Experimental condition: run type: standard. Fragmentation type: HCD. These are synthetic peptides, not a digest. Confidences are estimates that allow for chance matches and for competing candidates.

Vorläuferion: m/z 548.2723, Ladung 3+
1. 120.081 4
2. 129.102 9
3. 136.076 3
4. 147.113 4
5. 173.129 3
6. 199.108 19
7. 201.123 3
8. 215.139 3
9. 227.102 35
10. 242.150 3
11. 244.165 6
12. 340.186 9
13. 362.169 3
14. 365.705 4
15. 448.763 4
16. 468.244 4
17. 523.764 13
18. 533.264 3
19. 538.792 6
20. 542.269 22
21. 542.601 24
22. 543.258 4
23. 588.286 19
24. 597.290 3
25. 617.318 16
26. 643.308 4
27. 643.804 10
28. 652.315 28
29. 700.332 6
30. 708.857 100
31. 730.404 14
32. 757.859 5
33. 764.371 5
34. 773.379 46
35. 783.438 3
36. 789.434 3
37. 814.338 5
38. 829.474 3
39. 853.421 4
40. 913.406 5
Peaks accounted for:
ion	m/z
y1 +K	147.113
y2 +P	244.165
y5 +GRC[Carbamidomethyl]	617.318
y6 +L	730.404
y6^2+	365.705
y7 +V	829.474
y9^2+ +GC[Carbamidomethyl]	523.764
y10^2+ +E	588.286
y11^2+ +Q	652.315
y12^2+ +L	708.857
y13^2+ +E	773.379
b2 +PE	227.102
b3 +L	340.186
b4 +Q	468.244
b5 +E	597.290
b7 +GC[Carbamidomethyl]	814.338
b8 +V	913.406
b12^2+	700.332
y1-H2O	129.102
y11-H2O^2+	643.308
y11-NH3^2+	643.804
y13-H2O^2+	764.371
a2	199.108
prec-H2O^3+	542.269
prec-NH3^3+	542.601
int. LQ	242.150
Peptide: PELQEGC[Carbamidomethyl]VLGRC[Carbamidomethyl]PK (0.99)
Modified residues: carbamidomethylation on C7 and carbamidomethylation on C12 | Chemical formula: C68H115N21O22S2 | Theoretical neutral mass: 1641.7967 Da | Error: -1.0 ppm | Share of listed intensity explained: 89% | Measured neutral mass: 1641.795 Da | Order not shown by the fragments: G6-C7, G10-C12